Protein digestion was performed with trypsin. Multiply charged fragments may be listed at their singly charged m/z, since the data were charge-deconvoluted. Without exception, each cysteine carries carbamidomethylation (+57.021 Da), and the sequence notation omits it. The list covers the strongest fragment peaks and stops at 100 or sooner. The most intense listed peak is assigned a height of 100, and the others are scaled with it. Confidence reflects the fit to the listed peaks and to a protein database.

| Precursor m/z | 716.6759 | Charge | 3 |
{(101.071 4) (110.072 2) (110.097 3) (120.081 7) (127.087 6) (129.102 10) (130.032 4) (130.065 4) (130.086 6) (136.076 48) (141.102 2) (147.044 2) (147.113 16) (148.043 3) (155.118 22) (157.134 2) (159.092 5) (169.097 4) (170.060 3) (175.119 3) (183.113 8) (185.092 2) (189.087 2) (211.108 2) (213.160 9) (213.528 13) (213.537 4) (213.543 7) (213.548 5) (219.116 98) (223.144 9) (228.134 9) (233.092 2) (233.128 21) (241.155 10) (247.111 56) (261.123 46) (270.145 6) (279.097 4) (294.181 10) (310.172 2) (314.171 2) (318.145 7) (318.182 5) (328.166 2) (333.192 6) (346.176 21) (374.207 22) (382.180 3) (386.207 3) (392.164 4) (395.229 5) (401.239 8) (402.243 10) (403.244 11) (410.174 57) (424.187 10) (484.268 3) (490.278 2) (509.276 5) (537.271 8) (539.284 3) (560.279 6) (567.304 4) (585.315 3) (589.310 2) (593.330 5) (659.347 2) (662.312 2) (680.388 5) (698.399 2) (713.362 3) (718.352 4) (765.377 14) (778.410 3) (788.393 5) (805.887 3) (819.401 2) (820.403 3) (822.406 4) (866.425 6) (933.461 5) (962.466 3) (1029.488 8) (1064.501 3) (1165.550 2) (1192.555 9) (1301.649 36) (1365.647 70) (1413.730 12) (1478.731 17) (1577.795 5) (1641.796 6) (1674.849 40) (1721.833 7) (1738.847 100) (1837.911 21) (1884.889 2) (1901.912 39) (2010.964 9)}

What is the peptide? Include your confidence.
{"M[Oxidation]VYPYLPEEM[Oxidation]RNPTTFK": "99%"}

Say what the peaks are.
147.113 -> y(1) | 294.181 -> y(2) | 395.229 -> y(3) | 593.330 -> y(5) | 1365.647 -> y(11) | 1478.731 -> y(12) | 1641.796 -> y(13) | 1738.847 -> y(14) | 1901.912 -> y(15) | 247.111 -> b(2) | 410.174 -> b(3) | 129.102 -> y(1)-H2O | 130.086 -> y(1)-NH3 | 1301.649 -> y(11)-CH4SO | 1577.795 -> y(13)-CH4SO | 1674.849 -> y(14)-CH4SO | 1721.833 -> y(14)-NH3 | 1837.911 -> y(15)-CH4SO | 1884.889 -> y(15)-NH3 | 183.113 -> b(2)-CH4SO | 346.176 -> b(3)-CH4SO | 392.164 -> b(3)-H2O | 219.116 -> a(2) | 382.180 -> a(3) | 233.128 -> int. YP-CO | 261.123 -> int. YP | 374.207 -> int. PYL | 424.187 -> int. YPY | 537.271 -> int. YPYL | 120.081 -> imm(F) | 136.076 -> imm(Y)

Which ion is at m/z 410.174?
m/z 410.174 is identified as b(3), representing the first 3 residues (MVY), charge 1+.

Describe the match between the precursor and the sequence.
By calculation the m/z is 716.6762, which means an error of -0.4 ppm.

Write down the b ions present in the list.
b2 and b3.